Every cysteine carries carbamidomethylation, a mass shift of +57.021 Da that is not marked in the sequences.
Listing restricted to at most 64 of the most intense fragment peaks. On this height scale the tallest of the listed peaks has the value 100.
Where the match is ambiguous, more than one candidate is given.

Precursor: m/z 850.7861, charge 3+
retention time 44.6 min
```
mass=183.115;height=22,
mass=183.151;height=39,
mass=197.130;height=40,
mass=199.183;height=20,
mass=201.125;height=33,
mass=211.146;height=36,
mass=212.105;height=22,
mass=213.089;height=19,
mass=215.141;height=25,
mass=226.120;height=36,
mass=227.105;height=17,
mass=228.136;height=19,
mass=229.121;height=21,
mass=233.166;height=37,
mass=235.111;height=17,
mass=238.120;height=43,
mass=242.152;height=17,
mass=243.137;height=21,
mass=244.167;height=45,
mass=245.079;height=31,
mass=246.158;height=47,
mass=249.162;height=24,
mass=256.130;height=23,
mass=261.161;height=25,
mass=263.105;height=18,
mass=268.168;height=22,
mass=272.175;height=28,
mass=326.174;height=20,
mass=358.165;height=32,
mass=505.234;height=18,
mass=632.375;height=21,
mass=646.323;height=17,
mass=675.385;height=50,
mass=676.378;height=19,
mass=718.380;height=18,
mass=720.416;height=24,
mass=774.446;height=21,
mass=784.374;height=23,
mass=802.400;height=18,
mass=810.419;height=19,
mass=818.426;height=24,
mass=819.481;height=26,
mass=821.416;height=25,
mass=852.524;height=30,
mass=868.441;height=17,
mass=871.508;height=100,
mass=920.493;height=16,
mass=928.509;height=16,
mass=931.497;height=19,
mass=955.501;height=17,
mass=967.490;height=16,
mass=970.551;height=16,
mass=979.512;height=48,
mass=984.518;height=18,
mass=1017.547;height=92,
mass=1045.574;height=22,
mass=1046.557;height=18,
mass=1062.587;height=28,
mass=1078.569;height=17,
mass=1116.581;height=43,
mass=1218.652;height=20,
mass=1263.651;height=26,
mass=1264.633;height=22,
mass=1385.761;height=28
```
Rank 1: LFDELVVDKDLFHCVSFTIPR
Posterior probability: 90%
Chemical formula: C118H180N28O33S
Calculated mass: 2549.2988 Da
Matched intensity: 18%
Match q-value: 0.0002
Neutral mass: 2549.336 Da
Stretches of unproven order: L1-F2, D3-E4, L5-D8, K9-L11, S16-I19, P20-R21
Peaks accounted for:
ion	m/z
a2	233.166
b2	261.161
y2	272.175
b4	505.234
y6	720.416
y13²⁺	810.419
y7	819.481
b8	931.497
y8	979.512
y9	1116.581
y10	1263.651

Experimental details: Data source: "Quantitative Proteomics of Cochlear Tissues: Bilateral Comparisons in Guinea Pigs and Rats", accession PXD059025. Species listed for the study: Rattus norvegicus and Cavia porcellus. Conditions of this sample: run type: fraction series; material: cochlea (whole tissue); health: healthy; extract: SDS-PAGE in-gel trypsin digest; fraction: gel slice 2. Protease used: trypsin. Measured on Q Exactive (HCD).